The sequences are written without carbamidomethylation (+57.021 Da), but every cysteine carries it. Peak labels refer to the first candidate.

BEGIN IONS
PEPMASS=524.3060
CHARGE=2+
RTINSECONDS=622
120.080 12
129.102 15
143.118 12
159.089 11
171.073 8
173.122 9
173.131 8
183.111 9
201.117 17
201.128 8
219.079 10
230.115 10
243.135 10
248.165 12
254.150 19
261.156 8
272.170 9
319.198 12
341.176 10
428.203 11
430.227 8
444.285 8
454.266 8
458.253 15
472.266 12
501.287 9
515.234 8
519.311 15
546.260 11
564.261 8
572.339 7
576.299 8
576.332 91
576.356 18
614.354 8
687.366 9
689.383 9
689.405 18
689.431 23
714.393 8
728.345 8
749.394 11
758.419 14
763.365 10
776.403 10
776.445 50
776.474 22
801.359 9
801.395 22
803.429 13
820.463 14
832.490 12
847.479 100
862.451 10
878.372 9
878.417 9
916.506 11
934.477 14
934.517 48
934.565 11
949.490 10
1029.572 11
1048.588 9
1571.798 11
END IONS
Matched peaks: 248.165 y2 +TK, 319.198 y3 +A, 519.311 y5 +SL, 576.332 y6 +G, 689.431 y7 +I, 776.445 y8 +S, 847.479 y9 +A, 934.517 y10 +S, 129.102 y1-H2O, 916.506 y10-H2O, 183.111 b2-H2O, 254.150 b3-H2O, 341.176 b4-H2O, 454.266 b5-H2O, 173.131 a2
Leading candidate: LSASIGSLATK
Conf.: very strong, 99%
Mods: none
Formula: C45H82N12O16
Calculated mass: 1046.5972 Da
Error: +0.3 ppm
Matched intensity: 44%
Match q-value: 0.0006
Observed mass: 1046.597 Da
Order taken from the database: S7-L8, T10-K11

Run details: The sample is from Strongyloides stercoralis. The study characterises the proteome of Strongyloides stercoralis infective third-stage larvae (iL3) cultured from the stool of an infected person. Identified proteins were annotated by GO and InterPro terms and screened for low homology and predicted B-cell epitopes to propose serodiagnostic candidates. There is no comparison between conditions. Sample details: material: infective third-stage larvae (iL3); time: 3 days agar plate culture; extract: RapiGest SF in TEAB lysate, tryptic digest. The peptides result from digestion with trypsin. Acquisition was done on TripleTOF 5600.